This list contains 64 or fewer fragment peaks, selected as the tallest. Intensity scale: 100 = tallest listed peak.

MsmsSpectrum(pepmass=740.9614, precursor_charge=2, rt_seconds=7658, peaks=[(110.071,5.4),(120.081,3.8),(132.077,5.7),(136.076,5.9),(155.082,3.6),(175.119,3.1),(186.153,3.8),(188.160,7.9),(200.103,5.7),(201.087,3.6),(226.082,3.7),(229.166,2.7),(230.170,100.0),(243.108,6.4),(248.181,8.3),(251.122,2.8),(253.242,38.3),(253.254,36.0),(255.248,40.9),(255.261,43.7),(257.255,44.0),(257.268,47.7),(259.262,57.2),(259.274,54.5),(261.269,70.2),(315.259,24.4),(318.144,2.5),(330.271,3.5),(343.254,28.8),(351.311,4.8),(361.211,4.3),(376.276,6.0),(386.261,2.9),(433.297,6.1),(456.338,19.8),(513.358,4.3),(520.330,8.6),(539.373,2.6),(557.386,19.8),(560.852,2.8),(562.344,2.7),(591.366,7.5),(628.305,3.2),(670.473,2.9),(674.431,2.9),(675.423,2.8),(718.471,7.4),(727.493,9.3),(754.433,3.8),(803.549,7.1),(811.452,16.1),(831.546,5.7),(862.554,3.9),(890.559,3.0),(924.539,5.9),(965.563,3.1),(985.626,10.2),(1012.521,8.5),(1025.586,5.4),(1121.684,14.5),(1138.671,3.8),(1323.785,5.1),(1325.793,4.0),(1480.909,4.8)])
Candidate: [TMT6plex]-ILTIGYASGK[TMT6plex] 99%
Formula: C63[13C]8H119N13[15N]2O18; Theoretical neutral mass: 1479.9067 Da; Bond coverage: 9 of 9; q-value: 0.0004; Source protein: NADPH2:quinone reductase (MGAL_10B038593, A0A8B6F1K9); Organism: Mytilus galloprovincialis; Neutral mass: 1479.908 Da; Stretches of unproven order: none
Matched peaks: 376.28 y1, 433.30 y2, 520.33 y3, 591.37 y4, 754.43 y5, 811.45 y6, 924.54 y7, 1025.59 y8, 1138.67 y9, 343.25 b1, 456.34 b2, 557.39 b3, 670.47 b4, 727.49 b5, 890.56 b6, 539.37 b3-H2O, 315.26 a1, 1480.91 prec, 136.08 imm. Y, 230.17 whole tag

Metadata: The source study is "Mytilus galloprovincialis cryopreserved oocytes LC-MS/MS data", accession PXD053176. In terms of species, the sample is from Mytilus galloprovincialis. The sample: material: oocytes; multiplexed conditions: seawater control, DMSO 1.5 M, ethylene glycol 1.5 M, each cryoprotectant with flash freezing or monitored slow freezing; fraction: 8. Proteolytic enzyme: trypsin. Instrument used: LTQ Orbitrap Elite.